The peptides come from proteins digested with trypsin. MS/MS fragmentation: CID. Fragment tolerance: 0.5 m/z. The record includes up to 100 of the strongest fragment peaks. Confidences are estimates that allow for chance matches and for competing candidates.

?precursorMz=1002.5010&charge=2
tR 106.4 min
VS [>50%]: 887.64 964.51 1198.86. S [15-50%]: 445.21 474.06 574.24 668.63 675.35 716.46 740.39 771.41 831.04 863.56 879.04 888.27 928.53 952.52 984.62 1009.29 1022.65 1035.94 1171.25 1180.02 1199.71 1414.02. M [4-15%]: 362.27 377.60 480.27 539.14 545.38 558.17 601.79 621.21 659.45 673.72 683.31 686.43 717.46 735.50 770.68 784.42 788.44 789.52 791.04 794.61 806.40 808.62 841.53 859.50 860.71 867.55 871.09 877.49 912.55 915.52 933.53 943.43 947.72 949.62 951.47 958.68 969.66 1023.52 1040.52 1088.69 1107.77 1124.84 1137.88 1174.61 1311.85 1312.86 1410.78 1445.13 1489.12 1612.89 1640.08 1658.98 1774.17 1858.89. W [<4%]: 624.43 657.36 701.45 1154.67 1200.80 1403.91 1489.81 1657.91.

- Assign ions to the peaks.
  716.46 → y7
863.56 → y8
964.51 → y9
1198.86 → y11
1311.85 → y12
1774.17 → y16
887.64 → y16 2+
806.40 → b7
969.66 → b8
1040.52 → b9
1403.91 → b12
947.72 → y9-NH3
474.06 → y9-H2O 2+
1658.98 → y15-H2O
574.24 → b5-H2O
675.35 → b6-H2O
951.47 → b8-H2O
1022.65 → b9-H2O
1612.89 → b14-H2O
1489.81 → a13
788.44 → b7-H2O or y14 2+
717.46 → y7 M+1
1023.52 → b9-H2O M+1
1199.71 → y11 M+1
1312.86 → y12 M+1

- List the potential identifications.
  TEPTYTIYATFDNIGGLK [confident]

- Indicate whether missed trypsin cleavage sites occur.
  None were missed.